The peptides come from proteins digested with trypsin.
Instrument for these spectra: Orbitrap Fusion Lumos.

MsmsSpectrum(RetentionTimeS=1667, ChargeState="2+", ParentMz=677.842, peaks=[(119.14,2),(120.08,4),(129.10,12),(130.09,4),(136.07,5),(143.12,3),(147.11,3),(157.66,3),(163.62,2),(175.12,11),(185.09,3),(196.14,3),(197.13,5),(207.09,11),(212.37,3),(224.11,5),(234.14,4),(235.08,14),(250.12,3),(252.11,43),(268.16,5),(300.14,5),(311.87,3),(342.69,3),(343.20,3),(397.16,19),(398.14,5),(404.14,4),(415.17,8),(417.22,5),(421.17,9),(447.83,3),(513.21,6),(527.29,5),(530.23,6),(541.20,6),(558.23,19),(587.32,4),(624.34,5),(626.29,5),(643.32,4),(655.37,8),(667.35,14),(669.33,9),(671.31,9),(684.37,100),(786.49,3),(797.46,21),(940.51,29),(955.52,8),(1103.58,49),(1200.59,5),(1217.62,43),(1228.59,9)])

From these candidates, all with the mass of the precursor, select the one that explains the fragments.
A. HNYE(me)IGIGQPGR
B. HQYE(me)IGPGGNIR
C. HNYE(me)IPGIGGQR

C
Looking at matched b and y ions, we get 11 for A, 2 for B and 13 for C.

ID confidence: 0.90
Ions assigned: imm Y (136.07), y1 (175.12), a2 (224.11), b2-NH3 (235.08), b2 (252.11), int(IPG) (268.16), y7^2+ (342.69), b3-H2O (397.16), b3-NH3 (398.14), b3 (415.17), y4 (417.22), int(NYE(me)) (421.17), a4 (530.23), b4-NH3 (541.20), b4 (558.23), y6 (587.32), a5 (643.32), y7-NH3 (667.35), prec-NH3^2+ (669.33), b5 (671.31), y7 (684.37), y8 (797.46), y9 (940.51), y10 (1103.58), y11-NH3 (1200.59), y11 (1217.62)